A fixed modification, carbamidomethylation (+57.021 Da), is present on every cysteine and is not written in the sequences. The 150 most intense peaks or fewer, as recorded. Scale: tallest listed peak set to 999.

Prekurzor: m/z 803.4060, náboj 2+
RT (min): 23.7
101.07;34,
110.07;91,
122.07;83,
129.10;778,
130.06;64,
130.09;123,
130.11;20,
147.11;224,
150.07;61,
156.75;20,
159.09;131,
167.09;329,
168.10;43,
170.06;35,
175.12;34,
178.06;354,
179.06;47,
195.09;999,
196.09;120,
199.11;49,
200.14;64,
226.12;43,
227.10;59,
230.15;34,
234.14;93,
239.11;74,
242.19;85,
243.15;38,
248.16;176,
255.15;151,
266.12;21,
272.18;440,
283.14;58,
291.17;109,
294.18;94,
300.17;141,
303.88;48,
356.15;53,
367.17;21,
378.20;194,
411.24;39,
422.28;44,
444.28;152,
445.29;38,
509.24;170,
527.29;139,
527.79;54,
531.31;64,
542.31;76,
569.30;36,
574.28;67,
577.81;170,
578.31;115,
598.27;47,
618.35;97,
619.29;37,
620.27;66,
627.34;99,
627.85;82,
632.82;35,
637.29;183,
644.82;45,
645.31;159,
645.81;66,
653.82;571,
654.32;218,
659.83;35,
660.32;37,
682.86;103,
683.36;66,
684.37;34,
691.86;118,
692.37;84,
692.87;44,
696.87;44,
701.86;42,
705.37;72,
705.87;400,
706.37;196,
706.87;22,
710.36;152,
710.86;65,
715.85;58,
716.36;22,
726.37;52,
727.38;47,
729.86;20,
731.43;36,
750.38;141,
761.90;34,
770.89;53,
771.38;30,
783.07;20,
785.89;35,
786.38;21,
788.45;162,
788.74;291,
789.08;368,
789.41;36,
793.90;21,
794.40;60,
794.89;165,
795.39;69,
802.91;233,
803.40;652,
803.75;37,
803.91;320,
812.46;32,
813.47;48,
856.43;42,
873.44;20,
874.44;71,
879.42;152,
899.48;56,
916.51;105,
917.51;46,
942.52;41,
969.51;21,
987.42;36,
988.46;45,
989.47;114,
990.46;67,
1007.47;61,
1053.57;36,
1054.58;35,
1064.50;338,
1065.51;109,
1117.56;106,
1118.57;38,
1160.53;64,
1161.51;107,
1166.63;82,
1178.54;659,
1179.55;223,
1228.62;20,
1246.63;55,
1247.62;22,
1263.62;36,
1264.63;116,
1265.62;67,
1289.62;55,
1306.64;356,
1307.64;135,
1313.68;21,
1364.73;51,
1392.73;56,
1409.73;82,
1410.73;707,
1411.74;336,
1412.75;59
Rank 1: WLKNGQEIQMSGSK
Confidence: 0.99
Mods: none
Formula: C69H112N20O22S
Calculated mass: 1604.7981 Da
Error: -0.4 ppm
Explained intensity: 45%
Backbone bonds with an ion: 13 of 13
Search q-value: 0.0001
From protein: Myosin-binding protein C, cardiac-type (MYBPC3, Q14896)
Organism: Homo sapiens
Measured neutral mass: 1604.797 Da
Stretches of unproven order: none
Fragment assignments: y1 at 147.11 | y2 at 234.14 | y3 at 291.17 | y4 at 378.20 | y5 at 509.24 | y6 at 637.29 | y7 at 750.38 | y8 at 879.42 | y9 at 1007.47 | y10 at 1064.50 | y11 at 1178.54 | y12 at 1306.64 | y12++ at 653.82 | y13++ at 710.36 | b2 at 300.17 | b4 at 542.31 | b7 at 856.43 | b8 at 969.51 | b10 at 1228.62 | y1-H2O at 129.10 | y1-NH3 at 130.09 | y6-H2O at 619.29 | y6-NH3 at 620.27 | y9-H2O at 989.47 | y11-H2O at 1160.53 | y11-NH3 at 1161.51 | y12-NH3 at 1289.62 | y12-H2O++ at 644.82 | y12-NH3++ at 645.31 | y13-NH3++ at 701.86 | b3-NH3 at 411.24 | a2 at 272.18 | parent-H2O++ at 794.40 | parent-NH3++ at 794.89 | parent++ at 803.40 | Imm-Q at 101.07 | Imm-W at 159.09 | y1-H2O iso1 at 130.11 | y12-NH3++ iso1 at 645.81 | y12++ iso1 at 654.32 | y13++ iso1 at 710.86 | parent-NH3++ iso1 at 795.39 | parent++ iso1 at 803.91 | y9-H2O iso1 at 990.46 | y10 iso1 at 1065.51 | y11 iso1 at 1179.55 | y12 iso1 at 1307.64

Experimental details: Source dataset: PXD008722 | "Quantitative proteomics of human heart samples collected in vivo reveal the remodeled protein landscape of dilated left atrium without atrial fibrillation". Organism of origin: Homo sapiens. Recorded for this sample: material: right atrium biopsy; clinical group: mitral valve regurgitation; fraction: 9. Digestion was done with trypsin. Fragmentation by HCD; spectra measured on Q Exactive.